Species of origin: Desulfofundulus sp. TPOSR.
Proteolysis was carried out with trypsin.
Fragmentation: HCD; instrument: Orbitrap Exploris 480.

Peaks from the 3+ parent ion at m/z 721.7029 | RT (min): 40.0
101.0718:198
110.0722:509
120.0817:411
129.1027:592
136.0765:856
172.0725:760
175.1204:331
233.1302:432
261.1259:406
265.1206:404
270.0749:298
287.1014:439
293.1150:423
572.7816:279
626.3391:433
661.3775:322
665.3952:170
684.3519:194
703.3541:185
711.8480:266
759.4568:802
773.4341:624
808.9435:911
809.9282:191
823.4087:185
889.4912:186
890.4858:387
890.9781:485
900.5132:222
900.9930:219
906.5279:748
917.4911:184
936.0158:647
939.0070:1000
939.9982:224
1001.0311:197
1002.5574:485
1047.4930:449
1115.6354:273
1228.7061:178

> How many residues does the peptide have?
It has 19 residues.

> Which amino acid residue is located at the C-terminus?
R, arginine.

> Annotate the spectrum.
* 175.1204 = y1 +R
* 1002.5574 = y8
* 1115.6354 = y9 +I
* 1228.7061 = y10 +L
* 665.3952 = y11++ +T
* 773.4341 = y13++ +TD
* 808.9435 = y14++ +A
* 890.4858 = y15++ +Y
* 939.0070 = y16++ +P
* 626.3391 = y16+++
* 172.0725 = b2 +NG
* 287.1014 = b3 +D
* 270.0749 = b3-NH3
* 233.1302 = int. PY-CO
* 261.1259 = int. PY
* 101.0718 = immonium Q
* 136.0765 = immonium Y

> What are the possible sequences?
NGDPYATDTLINMVKQINR
Assignment confidence: secure